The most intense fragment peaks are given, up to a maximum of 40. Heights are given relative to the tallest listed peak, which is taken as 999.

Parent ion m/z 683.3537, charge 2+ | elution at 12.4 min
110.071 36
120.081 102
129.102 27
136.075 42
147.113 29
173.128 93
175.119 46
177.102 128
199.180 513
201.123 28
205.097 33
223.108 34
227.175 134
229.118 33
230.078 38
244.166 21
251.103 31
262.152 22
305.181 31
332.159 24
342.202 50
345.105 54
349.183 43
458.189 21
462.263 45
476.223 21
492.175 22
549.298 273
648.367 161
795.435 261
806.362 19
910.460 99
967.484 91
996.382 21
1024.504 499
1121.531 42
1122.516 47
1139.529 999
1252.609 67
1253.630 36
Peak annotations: y11+ = 1139.529 | a2+ = 199.180 | y10+ = 1024.504 | y5+ = 549.298 | y7+ = 795.435 | y6+ = 648.367 | b2+ = 227.175 | Imm-F = 120.081 | y8+ = 910.460 | int(SL-CO) = 173.128 | y9+ = 967.484 | y12+ = 1252.609 | int(DGGD) = 345.105 | b3+ = 342.202 | y1+ = 175.119 | y4+ = 462.263 | y3+ = 349.183 | y11-H2O+ = 1121.531 | int(DGG) = 230.078 | int(LD) = 229.118 | int(SL) = 201.123 | y3-NH3+ = 332.159 | y2+ = 262.152
Putative peptide: LLDGGDFVSLSSR
Estimated confidence: secure, 99%
Elemental formula: C59H96N16O21
Mass error: -0.5 ppm
Matched intensity: 86%
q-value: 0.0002
Neutral mass: 1364.693 Da
Order not shown by the fragments: none

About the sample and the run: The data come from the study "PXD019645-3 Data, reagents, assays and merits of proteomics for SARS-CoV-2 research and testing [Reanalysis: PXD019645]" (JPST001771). Recorded for this sample: material: cells. Protein digestion was performed with trypsin. Tandem mass spectra were obtained on Orbitrap Fusion Lumos.